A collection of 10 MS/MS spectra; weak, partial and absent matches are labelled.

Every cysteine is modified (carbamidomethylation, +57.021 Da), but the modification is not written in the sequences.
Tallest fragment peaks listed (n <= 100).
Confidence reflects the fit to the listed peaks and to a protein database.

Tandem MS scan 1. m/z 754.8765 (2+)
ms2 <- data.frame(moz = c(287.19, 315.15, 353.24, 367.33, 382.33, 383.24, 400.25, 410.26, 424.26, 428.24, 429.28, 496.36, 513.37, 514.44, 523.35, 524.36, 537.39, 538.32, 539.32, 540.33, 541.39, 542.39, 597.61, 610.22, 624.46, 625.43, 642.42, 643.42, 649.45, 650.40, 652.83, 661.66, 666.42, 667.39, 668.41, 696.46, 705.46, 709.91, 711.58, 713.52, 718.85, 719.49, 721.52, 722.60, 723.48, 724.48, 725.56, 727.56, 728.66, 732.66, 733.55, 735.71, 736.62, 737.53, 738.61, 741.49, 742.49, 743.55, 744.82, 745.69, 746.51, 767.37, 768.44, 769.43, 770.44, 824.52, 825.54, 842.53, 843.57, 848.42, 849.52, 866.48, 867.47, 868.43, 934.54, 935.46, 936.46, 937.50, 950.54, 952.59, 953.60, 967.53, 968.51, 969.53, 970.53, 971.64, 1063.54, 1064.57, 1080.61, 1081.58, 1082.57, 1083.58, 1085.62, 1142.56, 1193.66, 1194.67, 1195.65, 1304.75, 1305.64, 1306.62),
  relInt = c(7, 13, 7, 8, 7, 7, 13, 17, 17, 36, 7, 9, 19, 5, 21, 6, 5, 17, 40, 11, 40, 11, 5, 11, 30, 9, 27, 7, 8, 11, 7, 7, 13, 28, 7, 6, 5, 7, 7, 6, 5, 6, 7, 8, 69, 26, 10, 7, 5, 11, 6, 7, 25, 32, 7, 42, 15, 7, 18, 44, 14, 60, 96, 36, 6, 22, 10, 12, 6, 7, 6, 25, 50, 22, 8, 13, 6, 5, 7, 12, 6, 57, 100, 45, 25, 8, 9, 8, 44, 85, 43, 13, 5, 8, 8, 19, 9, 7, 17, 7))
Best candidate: GEGAILTVTQN(+0.98)GYGK
Probability: 98%
Calculated monoisotopic mass: 1507.7518 Da
Assignments:
- 287.19: a4
- 315.15: b4
- 367.33: y3
- 400.25: a5
- 410.26: b5-H2O
- 424.26: y4
- 428.24: b5
- 429.28: b5 M+1
- 513.37: a6
- 523.35: b6-H2O
- 539.32: y5
- 540.33: y5 M+1
- 541.39: b6
- 542.39: b6 M+1
- 624.46: b7-H2O or y12-H2O++
- 642.42: b7
- 643.42: b7 M+1
- 649.45: y6-H2O
- 650.40: y6-NH3
- 667.39: y6
- 668.41: y6 M+1
- 713.52: a8
- 723.48: b8-H2O
- 724.48: b8-H2O M+1
- 741.49: b8
- 742.49: b8 M+1
- 745.69: prec-H2O++
- 768.44: y7
- 769.43: y7 M+1
- 824.52: b9-H2O
- 825.54: b9-H2O M+1
- 842.53: b9
- 843.57: b9 M+1
- 867.47: y8
- 868.43: y8 M+1
- 950.54: y9-H2O
- 952.59: b10-H2O
- 968.51: y9
- 969.53: y9 M+1
- 1081.58: y10
- 1082.57: y10 M+1
- 1085.62: b11
- 1142.56: b12
- 1194.67: y11
- 1195.65: y11 M+1
- 1304.75: y13-H2O
- 1305.64: b13
- 1306.62: b13 M+1

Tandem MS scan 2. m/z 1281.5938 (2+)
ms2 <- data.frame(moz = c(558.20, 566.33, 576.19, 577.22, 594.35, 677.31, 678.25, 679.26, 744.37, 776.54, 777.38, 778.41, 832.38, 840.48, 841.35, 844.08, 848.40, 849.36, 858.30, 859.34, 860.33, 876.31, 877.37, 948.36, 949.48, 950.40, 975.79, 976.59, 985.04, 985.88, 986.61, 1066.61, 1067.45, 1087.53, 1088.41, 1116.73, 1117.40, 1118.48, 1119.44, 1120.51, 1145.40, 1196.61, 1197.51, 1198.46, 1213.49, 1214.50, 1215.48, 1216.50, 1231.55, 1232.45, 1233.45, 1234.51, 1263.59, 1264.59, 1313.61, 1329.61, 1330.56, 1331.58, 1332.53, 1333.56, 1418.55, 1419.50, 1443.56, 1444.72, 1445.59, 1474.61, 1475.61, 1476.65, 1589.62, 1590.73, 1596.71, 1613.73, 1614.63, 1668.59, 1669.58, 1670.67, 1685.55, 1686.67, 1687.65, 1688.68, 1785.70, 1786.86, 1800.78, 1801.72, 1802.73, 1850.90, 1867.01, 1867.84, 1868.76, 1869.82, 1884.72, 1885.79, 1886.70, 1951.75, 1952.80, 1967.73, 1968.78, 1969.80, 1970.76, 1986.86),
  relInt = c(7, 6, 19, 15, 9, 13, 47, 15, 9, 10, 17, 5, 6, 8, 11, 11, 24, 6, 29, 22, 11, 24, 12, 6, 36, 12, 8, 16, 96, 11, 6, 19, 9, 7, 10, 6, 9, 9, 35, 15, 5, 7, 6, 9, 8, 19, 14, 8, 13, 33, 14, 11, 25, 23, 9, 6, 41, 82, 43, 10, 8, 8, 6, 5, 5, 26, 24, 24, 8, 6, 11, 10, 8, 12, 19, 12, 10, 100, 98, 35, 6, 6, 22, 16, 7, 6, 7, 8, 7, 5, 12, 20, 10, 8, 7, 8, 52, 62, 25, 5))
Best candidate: VTETYPANPNGSPDGITAVTTEN(+0.98)GR
Probability: 85%
Calculated monoisotopic mass: 2561.1882 Da
Assignments:
- 566.33: a5
- 576.19: b5-H2O
- 577.22: y5
- 594.35: b5
- 678.25: y6
- 679.26: y6 M+1
- 744.37: b7-H2O
- 777.38: y7
- 778.41: y7 M+1
- 844.08: y17++
- 848.40: y8
- 849.36: y8 M+1
- 858.30: b8-H2O
- 876.31: b8
- 877.37: b8 M+1
- 949.48: y9
- 950.40: y9 M+1
- 985.04: y20++
- 1066.61: y21++
- 1087.53: b10
- 1119.44: y11
- 1120.51: y11 M+1
- 1213.49: b12-H2O
- 1214.50: b12-NH3
- 1215.48: b12-NH3 M+1
- 1231.55: b12
- 1232.45: y24++
- 1234.51: y12
- 1313.61: y13-H2O
- 1331.58: y13
- 1332.53: y13 M+1
- 1418.55: y14
- 1419.50: y14 M+1
- 1443.56: b14
- 1444.72: b14 M+1
- 1475.61: y15
- 1476.65: y15 M+1
- 1589.62: y16
- 1590.73: y16 M+1
- 1596.71: b16-NH3
- 1613.73: b16
- 1614.63: b16 M+1
- 1686.67: y17
- 1687.65: y17 M+1
- 1785.70: b18
- 1786.86: b18 M+1
- 1800.78: y18
- 1801.72: y18 M+1
- 1884.72: b19
- 1968.78: y20
- 1969.80: y20 M+1

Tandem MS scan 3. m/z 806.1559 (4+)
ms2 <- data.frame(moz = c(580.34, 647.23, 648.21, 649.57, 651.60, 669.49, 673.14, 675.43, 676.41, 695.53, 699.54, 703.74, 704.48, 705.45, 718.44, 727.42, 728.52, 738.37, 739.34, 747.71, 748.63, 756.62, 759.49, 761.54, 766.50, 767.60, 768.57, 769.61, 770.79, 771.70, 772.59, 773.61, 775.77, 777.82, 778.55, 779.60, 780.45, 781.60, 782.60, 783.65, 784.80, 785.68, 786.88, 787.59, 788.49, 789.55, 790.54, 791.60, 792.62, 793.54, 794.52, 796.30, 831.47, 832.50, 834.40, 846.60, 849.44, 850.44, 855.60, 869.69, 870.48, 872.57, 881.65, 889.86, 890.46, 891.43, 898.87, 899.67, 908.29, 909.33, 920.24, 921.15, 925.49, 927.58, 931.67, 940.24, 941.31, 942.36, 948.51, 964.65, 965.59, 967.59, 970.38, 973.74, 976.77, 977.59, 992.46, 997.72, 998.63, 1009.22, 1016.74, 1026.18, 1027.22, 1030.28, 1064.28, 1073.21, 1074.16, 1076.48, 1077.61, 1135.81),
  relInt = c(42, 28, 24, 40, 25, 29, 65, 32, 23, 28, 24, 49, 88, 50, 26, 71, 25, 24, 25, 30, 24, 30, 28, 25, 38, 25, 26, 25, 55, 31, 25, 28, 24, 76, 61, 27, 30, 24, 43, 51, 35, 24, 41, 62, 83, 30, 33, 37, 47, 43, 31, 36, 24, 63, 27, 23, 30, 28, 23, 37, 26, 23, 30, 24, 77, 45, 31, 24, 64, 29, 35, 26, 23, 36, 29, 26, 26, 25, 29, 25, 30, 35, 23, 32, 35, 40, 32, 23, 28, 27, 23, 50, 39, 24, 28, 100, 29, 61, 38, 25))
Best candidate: VGTGATGDIATVHLLPPTLMAQWYFGDSSSK as its M+1 isotope
Probability: 80%
Assignments:
- 580.34: y6
- 727.42: y7
- 728.52: y7 M+1
- 890.46: y8
- 891.43: y8 M+1
- 908.29: b19++ or y16++
- 964.65: y17++ or b20-H2O++
- 973.74: b20++
- 1009.22: b21++
- 1073.21: b22++
- 1076.48: y9
- 1077.61: y9 M+1

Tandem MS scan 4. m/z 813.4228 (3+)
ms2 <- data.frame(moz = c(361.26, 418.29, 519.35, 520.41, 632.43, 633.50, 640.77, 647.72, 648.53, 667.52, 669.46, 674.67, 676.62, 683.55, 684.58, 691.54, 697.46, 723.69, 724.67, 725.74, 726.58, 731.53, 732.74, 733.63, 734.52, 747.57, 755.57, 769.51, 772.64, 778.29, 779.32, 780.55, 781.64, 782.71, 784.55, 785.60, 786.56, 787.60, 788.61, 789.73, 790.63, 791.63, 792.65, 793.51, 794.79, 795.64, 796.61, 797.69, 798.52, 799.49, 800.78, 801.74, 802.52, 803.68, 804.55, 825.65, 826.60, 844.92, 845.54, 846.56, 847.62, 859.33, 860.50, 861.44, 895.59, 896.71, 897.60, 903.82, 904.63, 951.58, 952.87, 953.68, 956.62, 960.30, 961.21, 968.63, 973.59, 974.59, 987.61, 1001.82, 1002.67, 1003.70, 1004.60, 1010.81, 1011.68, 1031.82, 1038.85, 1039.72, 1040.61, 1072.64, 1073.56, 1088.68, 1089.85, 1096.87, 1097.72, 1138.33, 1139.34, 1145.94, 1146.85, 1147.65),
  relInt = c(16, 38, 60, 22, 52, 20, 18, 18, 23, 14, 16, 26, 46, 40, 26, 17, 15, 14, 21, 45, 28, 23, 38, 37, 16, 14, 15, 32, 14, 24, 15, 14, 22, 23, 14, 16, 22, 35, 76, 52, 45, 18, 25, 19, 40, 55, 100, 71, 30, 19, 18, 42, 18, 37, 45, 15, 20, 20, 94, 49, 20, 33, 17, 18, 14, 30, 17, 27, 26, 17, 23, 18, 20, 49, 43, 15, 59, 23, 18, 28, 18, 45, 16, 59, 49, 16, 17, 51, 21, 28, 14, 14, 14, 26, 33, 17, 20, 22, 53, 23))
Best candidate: KDVNPDEAVAIGAAVQGGVLTGEVK as its M+1 isotope
Probability: 25%
Other possibilities: KDVNPDEAVAIGAAVQ(+0.98)GGVLTGEVK [10%]
Assignments (first sequence):
- 640.77: b13++
- 669.46: b6
- 676.62: b14++
- 725.74: b15++
- 859.33: y9
- 860.50: y9 M+1
- 896.71: b19++
- 987.61: y10
- 1003.70: b21++
- 1097.72: y23++

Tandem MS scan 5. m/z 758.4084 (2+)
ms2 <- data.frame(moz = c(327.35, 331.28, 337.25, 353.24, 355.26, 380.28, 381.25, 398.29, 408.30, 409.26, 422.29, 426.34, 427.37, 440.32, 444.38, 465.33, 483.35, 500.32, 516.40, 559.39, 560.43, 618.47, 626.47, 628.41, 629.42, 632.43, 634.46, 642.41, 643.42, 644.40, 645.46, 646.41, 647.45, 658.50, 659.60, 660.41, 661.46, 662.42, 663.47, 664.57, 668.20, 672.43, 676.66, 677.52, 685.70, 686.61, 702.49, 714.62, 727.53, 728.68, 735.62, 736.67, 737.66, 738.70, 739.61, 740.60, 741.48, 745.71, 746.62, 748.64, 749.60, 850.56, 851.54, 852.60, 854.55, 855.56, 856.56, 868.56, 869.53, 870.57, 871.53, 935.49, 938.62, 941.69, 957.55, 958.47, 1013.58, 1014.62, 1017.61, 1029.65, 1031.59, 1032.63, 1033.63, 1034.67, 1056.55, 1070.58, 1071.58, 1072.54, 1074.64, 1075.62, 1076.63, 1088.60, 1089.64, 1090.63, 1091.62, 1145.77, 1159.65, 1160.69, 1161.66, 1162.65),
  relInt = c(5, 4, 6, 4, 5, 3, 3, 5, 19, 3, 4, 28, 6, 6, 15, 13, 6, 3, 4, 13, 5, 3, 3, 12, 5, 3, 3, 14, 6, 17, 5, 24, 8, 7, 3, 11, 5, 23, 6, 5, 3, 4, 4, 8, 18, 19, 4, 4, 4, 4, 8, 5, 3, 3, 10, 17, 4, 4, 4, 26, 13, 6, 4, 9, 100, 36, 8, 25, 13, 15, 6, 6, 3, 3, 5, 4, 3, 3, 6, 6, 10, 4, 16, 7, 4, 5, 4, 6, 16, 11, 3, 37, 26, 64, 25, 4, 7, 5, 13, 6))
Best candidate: SGPLAGYP(+15.99)VVDLGVR
Probability: 70%
Assignments:
- 327.35: a4
- 331.28: y3
- 337.25: b4-H2O
- 355.26: b4
- 398.29: a5
- 408.30: b5-H2O
- 409.26: b5-H2O M+1
- 426.34: b5
- 444.38: y4
- 465.33: b6-H2O
- 483.35: b6
- 559.39: y5
- 560.43: y5 M+1
- 628.41: b7-H2O
- 629.42: b7-H2O M+1
- 646.41: b7
- 647.45: b7 M+1
- 658.50: y6
- 659.60: y6 M+1
- 686.61: y13++
- 739.61: y7-H2O
- 852.60: y8-H2O
- 870.57: y8
- 871.53: y8 M+1
- 957.55: b10
- 1033.63: y9
- 1034.67: y9 M+1
- 1090.63: y10
- 1091.62: y10 M+1
- 1161.66: y11
- 1162.65: y11 M+1

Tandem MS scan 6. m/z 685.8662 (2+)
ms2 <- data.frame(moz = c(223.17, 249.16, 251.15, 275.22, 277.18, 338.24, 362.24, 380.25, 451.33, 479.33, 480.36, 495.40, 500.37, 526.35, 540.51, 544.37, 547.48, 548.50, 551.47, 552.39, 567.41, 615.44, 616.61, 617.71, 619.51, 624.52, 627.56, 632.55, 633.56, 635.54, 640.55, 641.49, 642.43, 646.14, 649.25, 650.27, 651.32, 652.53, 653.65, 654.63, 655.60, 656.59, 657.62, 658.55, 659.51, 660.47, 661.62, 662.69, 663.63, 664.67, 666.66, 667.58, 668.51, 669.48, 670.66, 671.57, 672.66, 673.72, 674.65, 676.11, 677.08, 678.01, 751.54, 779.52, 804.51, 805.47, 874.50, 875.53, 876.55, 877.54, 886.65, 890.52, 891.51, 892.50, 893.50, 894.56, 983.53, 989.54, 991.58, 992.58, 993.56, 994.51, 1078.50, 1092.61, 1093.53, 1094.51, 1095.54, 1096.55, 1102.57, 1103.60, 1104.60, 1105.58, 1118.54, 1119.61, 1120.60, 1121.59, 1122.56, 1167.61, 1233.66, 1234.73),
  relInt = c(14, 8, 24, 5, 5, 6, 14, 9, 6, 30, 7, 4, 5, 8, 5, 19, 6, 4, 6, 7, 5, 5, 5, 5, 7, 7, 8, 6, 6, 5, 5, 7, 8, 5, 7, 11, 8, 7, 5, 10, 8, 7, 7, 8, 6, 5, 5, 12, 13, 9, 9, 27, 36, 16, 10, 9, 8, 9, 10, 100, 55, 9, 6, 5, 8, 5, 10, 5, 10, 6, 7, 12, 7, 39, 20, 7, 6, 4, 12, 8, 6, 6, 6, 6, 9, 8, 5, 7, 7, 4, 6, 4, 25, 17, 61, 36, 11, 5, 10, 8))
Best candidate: no peptide assigned

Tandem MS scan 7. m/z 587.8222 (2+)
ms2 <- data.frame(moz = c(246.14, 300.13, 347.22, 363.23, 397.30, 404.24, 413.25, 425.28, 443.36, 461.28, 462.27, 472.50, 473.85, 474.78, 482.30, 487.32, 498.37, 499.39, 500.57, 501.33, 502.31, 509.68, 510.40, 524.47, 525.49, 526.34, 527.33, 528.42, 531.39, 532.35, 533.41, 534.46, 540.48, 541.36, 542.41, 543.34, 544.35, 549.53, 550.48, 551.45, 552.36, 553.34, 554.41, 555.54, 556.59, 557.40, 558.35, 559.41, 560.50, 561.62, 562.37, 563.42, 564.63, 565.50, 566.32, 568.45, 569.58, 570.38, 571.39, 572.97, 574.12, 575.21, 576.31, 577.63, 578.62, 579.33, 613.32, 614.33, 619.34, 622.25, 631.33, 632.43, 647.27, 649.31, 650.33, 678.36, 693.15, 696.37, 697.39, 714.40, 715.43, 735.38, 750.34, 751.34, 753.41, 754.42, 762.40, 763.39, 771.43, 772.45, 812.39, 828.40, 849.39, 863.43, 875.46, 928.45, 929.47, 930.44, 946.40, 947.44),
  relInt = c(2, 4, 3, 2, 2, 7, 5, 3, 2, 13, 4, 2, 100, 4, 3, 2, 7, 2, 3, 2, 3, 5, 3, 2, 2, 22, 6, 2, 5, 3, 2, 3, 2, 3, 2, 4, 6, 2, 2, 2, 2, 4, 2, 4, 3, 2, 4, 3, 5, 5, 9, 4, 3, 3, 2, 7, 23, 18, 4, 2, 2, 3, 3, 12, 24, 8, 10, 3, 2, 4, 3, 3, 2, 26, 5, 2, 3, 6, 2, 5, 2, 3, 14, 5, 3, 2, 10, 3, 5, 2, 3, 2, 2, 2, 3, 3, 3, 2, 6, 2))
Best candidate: GVE(+14.02)LLSTGGTAR
Probability: 90%
Calculated monoisotopic mass: 1173.6354 Da
Assignments:
- 246.14: y2
- 300.13: b3
- 347.22: y3
- 404.24: y4
- 413.25: b4
- 461.28: y5
- 462.27: y5 M+1
- 498.37: a5
- 526.34: b5
- 527.33: b5 M+1
- 562.37: y6
- 563.42: y6 M+1
- 578.62: prec-H2O++
- 613.32: b6
- 614.33: b6 M+1
- 631.33: y7-H2O
- 649.31: y7
- 650.33: y7 M+1
- 696.37: b7-H2O
- 697.39: b7-H2O M+1
- 714.40: b7
- 715.43: b7 M+1
- 753.41: b8-H2O
- 762.40: y8
- 763.39: y8 M+1
- 771.43: b8
- 772.45: b8 M+1
- 828.40: b9
- 875.46: y9

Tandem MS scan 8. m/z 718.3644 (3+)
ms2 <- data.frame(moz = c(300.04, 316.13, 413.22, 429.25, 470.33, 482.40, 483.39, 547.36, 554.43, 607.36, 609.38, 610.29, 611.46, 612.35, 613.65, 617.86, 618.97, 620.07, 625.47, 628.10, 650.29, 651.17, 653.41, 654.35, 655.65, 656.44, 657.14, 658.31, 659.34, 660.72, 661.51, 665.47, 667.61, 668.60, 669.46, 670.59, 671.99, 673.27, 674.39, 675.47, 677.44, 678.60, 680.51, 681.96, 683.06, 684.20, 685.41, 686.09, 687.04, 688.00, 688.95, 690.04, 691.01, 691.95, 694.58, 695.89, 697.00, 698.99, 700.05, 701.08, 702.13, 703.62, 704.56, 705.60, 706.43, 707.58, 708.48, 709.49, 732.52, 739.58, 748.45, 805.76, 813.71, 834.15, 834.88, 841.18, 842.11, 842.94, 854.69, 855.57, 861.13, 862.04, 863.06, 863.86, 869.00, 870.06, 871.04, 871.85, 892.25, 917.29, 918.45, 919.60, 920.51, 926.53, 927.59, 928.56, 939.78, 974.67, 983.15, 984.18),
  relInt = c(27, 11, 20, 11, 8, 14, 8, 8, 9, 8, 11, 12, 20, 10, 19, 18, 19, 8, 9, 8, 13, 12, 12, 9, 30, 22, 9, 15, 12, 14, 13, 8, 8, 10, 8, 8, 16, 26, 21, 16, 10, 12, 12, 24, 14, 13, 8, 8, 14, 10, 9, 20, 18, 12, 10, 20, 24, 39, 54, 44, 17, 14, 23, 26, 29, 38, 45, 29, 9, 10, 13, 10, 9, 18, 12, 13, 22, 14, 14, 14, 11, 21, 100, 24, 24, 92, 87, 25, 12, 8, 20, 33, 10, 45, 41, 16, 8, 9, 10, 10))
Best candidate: GEILGGM(+31.99)AAVEQPEKPAAQPK
Probability: 85%
Calculated monoisotopic mass: 2152.0834 Da
Assignments:
- 300.04: b3
- 413.22: b4
- 470.33: b5
- 547.36: y10++
- 611.46: y6
- 612.35: y6 M+1
- 697.00: y13++
- 698.99: b14-H2O++
- 707.58: b14++
- 732.52: y14++
- 739.58: y7
- 984.18: y19++

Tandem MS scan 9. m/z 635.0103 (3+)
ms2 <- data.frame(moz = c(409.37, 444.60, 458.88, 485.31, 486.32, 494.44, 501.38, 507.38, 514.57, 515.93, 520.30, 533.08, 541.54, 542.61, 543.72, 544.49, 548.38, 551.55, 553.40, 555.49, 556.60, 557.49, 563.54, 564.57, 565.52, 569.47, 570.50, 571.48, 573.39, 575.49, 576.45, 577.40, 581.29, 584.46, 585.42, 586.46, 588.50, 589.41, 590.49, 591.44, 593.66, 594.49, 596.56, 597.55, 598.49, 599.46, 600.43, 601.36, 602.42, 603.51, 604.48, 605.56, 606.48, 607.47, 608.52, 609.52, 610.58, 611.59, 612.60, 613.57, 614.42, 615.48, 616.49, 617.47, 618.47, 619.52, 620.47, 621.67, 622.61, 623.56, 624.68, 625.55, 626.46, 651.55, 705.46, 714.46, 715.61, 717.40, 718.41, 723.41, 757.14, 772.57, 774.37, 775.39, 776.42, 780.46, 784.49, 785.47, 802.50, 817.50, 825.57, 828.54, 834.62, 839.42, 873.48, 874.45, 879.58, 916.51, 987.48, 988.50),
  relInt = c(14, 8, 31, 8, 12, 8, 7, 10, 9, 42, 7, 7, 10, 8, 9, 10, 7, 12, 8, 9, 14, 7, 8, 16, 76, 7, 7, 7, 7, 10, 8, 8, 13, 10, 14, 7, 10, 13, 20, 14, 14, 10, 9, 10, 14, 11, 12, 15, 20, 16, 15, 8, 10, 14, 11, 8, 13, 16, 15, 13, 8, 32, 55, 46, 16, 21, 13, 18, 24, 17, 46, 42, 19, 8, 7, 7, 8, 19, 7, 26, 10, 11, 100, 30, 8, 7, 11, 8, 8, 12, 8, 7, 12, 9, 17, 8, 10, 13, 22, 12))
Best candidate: (+26.02)-VKHPSEIVNVGDEINVK
Probability: 65%
Assignments:
- 409.37: b7++
- 458.88: b8++
- 485.31: y9-H2O++
- 494.44: y9++
- 515.93: b9++
- 565.52: b10++
- 600.43: y11++
- 602.42: y5
- 651.55: b12++
- 717.40: y6
- 718.41: y6 M+1
- 757.14: y14++
- 772.57: b14++
- 774.37: y7
- 775.39: y7 M+1
- 817.50: b7
- 825.57: y15++
- 873.48: y8
- 874.45: y8 M+1
- 916.51: b8
- 987.48: y9
- 988.50: y9 M+1

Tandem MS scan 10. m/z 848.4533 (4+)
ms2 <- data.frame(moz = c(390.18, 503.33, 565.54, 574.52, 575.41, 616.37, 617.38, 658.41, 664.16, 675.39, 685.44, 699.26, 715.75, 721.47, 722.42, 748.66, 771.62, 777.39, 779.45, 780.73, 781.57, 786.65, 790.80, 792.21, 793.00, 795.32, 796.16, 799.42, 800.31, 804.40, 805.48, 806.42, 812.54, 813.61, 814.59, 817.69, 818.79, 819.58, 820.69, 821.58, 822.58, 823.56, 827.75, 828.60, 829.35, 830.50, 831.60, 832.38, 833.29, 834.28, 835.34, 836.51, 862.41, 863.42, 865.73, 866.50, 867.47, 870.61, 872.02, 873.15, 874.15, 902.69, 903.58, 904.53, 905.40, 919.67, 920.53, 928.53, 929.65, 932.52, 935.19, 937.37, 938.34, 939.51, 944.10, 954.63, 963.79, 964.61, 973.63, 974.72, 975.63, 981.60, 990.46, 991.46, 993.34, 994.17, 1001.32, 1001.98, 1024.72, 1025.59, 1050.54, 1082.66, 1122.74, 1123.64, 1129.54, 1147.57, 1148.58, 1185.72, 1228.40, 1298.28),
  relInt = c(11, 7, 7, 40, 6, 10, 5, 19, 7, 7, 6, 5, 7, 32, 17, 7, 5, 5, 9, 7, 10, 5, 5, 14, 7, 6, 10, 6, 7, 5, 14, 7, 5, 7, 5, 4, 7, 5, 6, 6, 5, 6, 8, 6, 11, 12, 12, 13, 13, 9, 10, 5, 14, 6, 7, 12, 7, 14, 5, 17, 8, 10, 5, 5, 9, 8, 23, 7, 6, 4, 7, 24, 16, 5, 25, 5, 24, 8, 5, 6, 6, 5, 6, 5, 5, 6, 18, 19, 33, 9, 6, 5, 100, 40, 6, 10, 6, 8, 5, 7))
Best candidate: LIEEEALKEN(+0.98)TQEVHAIVPVPIASYLLNEK
Probability: 40%
Other possibilities: LIEEEALKENTQ(+0.98)EVHAIVPVPIASYLLNEK [30%]
Assignments (first sequence):
- 390.18: y3
- 503.33: y4
- 574.52: y10++
- 616.37: y5
- 617.38: y5 M+1
- 685.44: b6
- 779.45: y6
- 866.50: y7
- 867.47: y7 M+1
- 937.37: y8
- 938.34: y8 M+1
- 963.79: b26+++ or y26-H2O+++
- 1001.32: b27+++
- 1024.72: b18++
- 1050.54: y9
- 1122.74: b20++
- 1147.57: y10
- 1148.58: y10 M+1

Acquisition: Digested with trypsin. Acquisition instrument: LTQ Orbitrap Velos. MS2 resolution: low (0.5 m/z tolerance).